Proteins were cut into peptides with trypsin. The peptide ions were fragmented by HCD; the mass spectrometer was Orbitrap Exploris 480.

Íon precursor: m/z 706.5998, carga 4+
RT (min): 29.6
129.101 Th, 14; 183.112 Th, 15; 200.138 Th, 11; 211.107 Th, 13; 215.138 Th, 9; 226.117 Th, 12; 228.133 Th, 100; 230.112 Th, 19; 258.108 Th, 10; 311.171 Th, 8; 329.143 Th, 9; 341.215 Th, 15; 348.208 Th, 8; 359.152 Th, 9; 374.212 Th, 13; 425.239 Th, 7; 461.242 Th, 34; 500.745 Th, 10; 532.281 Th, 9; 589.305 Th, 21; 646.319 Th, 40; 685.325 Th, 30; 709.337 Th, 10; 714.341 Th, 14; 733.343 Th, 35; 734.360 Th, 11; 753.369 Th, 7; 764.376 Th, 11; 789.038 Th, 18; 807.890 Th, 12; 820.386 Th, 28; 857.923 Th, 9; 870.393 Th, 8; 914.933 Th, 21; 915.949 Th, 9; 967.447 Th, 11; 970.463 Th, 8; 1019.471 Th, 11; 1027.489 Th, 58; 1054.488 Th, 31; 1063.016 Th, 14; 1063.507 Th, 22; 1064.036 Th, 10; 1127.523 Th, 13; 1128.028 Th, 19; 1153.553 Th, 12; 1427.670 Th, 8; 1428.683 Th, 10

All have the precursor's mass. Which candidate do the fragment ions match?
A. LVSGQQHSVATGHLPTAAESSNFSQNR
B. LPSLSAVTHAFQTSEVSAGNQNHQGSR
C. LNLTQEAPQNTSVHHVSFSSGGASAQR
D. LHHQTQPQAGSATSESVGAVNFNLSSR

(C)

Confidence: 99%
Peak annotations: b2 = 228.133; y20^2 = 1027.489; y7 = 646.319; y8 = 733.343; y4 = 461.242; y11 = 1054.488; y20^3 = 685.325; y9 = 820.386; y18^2 = 914.933; y6 = 589.305; y22^2 13C = 1128.028; int TQ = 230.112; b3 = 341.215; y21^2 = 1063.016; y14^2 = 714.341; b2-NH3 = 211.107; y3 = 374.212; y22^2 = 1127.523; int PQ = 226.117; y12 = 1153.553; y10 = 967.447; a2 = 200.138; y14 13C = 1428.683; int QE = 258.108; y17^2 = 857.923; int LT = 215.138; int TQE = 359.152; int QEA = 329.143; y5 = 532.281; y14 = 1427.670; y19-NH3^2 = 970.463; b7-NH3 = 753.369; b4-NH3 = 425.239